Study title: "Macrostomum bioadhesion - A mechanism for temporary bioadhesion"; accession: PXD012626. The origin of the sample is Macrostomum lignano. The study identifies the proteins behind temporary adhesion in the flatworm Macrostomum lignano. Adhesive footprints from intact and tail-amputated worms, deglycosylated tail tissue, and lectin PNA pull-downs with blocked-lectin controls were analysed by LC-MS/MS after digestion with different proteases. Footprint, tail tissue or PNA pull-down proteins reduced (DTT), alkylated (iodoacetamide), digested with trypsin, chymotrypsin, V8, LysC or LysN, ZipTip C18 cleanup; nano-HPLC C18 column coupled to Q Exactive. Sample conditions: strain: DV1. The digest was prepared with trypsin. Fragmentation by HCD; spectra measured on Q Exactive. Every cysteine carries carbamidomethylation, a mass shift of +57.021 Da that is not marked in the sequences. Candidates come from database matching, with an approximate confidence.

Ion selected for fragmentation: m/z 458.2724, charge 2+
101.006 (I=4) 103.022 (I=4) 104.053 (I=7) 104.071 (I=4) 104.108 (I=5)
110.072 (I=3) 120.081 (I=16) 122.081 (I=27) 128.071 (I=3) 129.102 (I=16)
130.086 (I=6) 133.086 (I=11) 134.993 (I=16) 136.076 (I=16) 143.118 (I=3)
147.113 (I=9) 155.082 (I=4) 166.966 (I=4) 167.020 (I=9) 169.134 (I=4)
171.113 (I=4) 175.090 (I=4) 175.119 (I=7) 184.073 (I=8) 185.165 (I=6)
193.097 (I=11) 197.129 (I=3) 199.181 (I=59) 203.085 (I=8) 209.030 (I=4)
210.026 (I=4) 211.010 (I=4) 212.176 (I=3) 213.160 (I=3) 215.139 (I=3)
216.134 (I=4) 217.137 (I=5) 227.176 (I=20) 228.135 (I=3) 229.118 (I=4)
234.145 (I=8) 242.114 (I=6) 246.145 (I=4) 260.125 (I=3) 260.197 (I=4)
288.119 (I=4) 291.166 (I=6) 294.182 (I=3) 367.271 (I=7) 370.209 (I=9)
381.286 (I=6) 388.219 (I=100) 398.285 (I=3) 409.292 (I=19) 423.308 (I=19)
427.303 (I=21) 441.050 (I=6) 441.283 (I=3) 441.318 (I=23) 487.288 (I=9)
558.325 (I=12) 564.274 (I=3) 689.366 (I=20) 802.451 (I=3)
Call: LLMAVPGSK
Posterior probability: 0.99
Runners-up: none close
Chemical formula: C41H74N10O11S
Calculated mass: 914.5259 Da
Precursor error: +4.7 ppm
Intensity explained: 51%
Backbone bonds with an ion: 8 of 8
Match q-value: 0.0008
Observed mass: 914.530 Da
Fragment ions:
101.006 (I=4) [?] 103.022 (I=4) [?] 104.053 (I=7) [Imm-M] 104.071 (I=4) [?] 104.108 (I=5) [?]
110.072 (I=3) [?] 120.081 (I=16) [?] 122.081 (I=27) [?] 128.071 (I=3) [?] 129.102 (I=16) [y1-18]
130.086 (I=6) [y1-17] 133.086 (I=11) [?] 134.993 (I=16) [?] 136.076 (I=16) [?] 143.118 (I=3) [int. AV-28]
147.113 (I=9) [y1] 155.082 (I=4) [int. PG] 166.966 (I=4) [?] 167.020 (I=9) [?] 169.134 (I=4) [int. VP-28]
171.113 (I=4) [int. AV] 175.090 (I=4) [int. MA-28] 175.119 (I=7) [?] 184.073 (I=8) [?] 185.165 (I=6) [?]
193.097 (I=11) [?] 197.129 (I=3) [int. VP] 199.181 (I=59) [a2] 203.085 (I=8) [int. MA] 209.030 (I=4) [?]
210.026 (I=4) [?] 211.010 (I=4) [?] 212.176 (I=3) [?] 213.160 (I=3) [?] 215.139 (I=3) [?]
216.134 (I=4) [y2-18] 217.137 (I=5) [?] 227.176 (I=20) [b2] 228.135 (I=3) [?] 229.118 (I=4) [?]
234.145 (I=8) [y2] 242.114 (I=6) [int. PGS] 246.145 (I=4) [?] 260.125 (I=3) [?] 260.197 (I=4) [?]
288.119 (I=4) [?] 291.166 (I=6) [y3] 294.182 (I=3) [?] 367.271 (I=7) [?] 370.209 (I=9) [y4-18]
381.286 (I=6) [?] 388.219 (I=100) [y4] 398.285 (I=3) [?] 409.292 (I=19) [?] 423.308 (I=19) [?]
427.303 (I=21) [?] 441.050 (I=6) [?] 441.283 (I=3) [?] 441.318 (I=23) [?] 487.288 (I=9) [y5]
558.325 (I=12) [y6] 564.274 (I=3) [?] 689.366 (I=20) [y7] 802.451 (I=3) [y8]